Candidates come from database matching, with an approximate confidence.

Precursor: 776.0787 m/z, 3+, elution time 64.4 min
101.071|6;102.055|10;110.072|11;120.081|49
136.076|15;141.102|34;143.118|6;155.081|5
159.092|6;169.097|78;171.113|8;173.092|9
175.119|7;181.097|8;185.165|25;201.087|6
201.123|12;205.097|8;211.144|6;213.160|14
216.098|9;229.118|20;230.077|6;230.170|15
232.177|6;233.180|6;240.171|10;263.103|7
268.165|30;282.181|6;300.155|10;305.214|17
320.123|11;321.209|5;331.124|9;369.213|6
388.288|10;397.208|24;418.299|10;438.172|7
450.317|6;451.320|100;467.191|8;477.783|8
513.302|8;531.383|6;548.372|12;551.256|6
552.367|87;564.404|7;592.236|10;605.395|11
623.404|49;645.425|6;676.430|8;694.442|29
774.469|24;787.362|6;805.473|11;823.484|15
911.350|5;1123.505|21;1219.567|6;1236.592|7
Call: LVSQDNFGFDLPAVEAATK(+304.21), 0.90
PTMs: a TMTpro tag on K19; Monoisotopic mass: 2325.2177 Da; Error: -1.5 ppm; Share of listed intensity explained: 78%; Backbone bonds with an ion: 8 of 18; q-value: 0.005; From protein: Spectrin beta chain, non-erythrocytic 1 (SPTBN1, Q01082); Location: 444-462; Species: Homo sapiens; Neutral mass: 2325.214 Da; Stretches of unproven order: L1-V2, S3-D10, P12-V14
Identified fragments:
Imm-Q: 101.071
Imm-E: 102.055
Imm-F: 120.081
int. PA-CO: 141.102
int. AV-CO: 143.118
int. AT-H2O: 155.081
int. PA: 169.097
int. AV: 171.113
int. AT: 173.092
a(2): 185.165
int. EA: 201.087
int. DL-CO: 201.123
int. FG: 205.097
int. LP: 211.144
b(2): 213.160
int. SQ: 216.098
int. DL: 229.118
int. DN: 230.077
int. FD: 263.103
int. PAV: 268.165
b(3)-H2O: 282.181
int. AVE: 300.155
cleaved tag: 305.214
int. GFD: 320.123
int. SQD: 331.124
int. DLPA: 397.208
y(1): 451.320
int. FGFD: 467.191
y(2): 552.367
y(3)-H2O: 605.395
y(3): 623.404
y(4)-H2O: 676.430
y(4): 694.442
b(7)-NH3: 787.362
y(5)-H2O: 805.473
y(5): 823.484
b(10): 1123.505
b(11)-NH3: 1219.567
b(11): 1236.592

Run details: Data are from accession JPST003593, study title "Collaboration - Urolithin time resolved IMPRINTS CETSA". Sample origin: Homo sapiens. Conditions of this sample: strain: HEK293; material: cells; fraction: 8. Peptides were produced with trypsin as the protease. How were the spectra acquired? On Q Exactive, using HCD.